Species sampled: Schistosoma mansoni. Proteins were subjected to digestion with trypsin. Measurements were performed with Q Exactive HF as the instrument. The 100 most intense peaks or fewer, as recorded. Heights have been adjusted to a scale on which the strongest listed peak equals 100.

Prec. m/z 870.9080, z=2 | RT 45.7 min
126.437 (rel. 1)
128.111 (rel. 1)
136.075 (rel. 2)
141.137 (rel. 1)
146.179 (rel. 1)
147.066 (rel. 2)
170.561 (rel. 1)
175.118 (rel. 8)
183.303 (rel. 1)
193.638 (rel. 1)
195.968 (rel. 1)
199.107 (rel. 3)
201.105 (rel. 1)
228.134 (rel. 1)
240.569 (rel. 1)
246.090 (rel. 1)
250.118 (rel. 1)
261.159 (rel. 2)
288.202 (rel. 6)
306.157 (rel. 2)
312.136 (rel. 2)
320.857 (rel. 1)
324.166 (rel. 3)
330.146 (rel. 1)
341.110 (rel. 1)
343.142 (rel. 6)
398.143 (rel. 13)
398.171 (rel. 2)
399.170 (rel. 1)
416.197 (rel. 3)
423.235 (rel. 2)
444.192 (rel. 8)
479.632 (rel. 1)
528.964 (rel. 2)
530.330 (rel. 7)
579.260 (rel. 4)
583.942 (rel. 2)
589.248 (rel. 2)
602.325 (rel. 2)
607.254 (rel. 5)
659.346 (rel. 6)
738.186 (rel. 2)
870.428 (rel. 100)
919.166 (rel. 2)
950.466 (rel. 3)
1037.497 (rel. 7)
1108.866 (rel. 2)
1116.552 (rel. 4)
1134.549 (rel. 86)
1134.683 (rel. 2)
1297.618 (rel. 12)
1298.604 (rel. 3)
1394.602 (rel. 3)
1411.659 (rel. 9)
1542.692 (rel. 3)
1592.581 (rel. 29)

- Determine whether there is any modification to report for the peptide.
  Nope.

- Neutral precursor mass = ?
  1739.801 Da, found by subtracting 1.00728 from the m/z and multiplying the difference by 2.

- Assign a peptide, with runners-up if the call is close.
  TPMNYPSGSFGPTTAGR 0.90

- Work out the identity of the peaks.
  136.075 imm Y, 175.118 y1, 199.107 b2, 246.090 int MN, 312.136 b3-H2O, 330.146 b3, 343.142 int PMN, 416.197 a4, 444.192 b4, 579.260 a5, 589.248 b5-H2O, 602.325 y6, 607.254 b5, 659.346 y7, 950.466 y10, 1037.497 y11, 1116.552 y12-H2O, 1134.549 y12, 1297.618 y13, 1411.659 y14, 1542.692 y15